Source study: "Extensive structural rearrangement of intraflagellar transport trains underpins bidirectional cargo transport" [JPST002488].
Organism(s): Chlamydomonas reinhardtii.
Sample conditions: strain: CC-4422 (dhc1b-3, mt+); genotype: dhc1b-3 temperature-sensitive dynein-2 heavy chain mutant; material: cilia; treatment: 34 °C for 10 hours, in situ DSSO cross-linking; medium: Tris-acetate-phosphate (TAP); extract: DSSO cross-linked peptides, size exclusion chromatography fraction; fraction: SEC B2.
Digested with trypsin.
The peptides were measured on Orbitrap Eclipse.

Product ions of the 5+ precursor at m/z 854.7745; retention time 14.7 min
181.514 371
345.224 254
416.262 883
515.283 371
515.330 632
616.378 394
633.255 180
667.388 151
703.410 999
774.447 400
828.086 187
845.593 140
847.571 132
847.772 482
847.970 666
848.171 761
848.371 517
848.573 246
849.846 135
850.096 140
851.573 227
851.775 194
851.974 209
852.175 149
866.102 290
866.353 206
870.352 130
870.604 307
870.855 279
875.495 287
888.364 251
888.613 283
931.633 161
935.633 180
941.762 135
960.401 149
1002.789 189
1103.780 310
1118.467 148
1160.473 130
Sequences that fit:
  KVTADPM(ox)DEDM(ox)PSPPARHEPMDHDMSDNESTASTVAVAR (50%)
  KVTADPM(ox)DEDMPSPPARHEPM(ox)DHDMSDNESTASTVAVAR (20%)
  KVTADPM(ox)DEDMPSPPARHEPMDHDM(ox)SDNESTASTVAVAR (15%)
The fragments leave the site open.
Assigned peaks, taking the likeliest candidate: [(345.224, "y(3)"), (416.262, "y(4)"), (515.283, "b(5)"), (515.330, "y(5)"), (616.378, "y(6)"), (633.255, "b(11)++"), (703.410, "y(7)"), (774.447, "y(8)"), (875.495, "y(9)"), (1118.467, "b(10)")]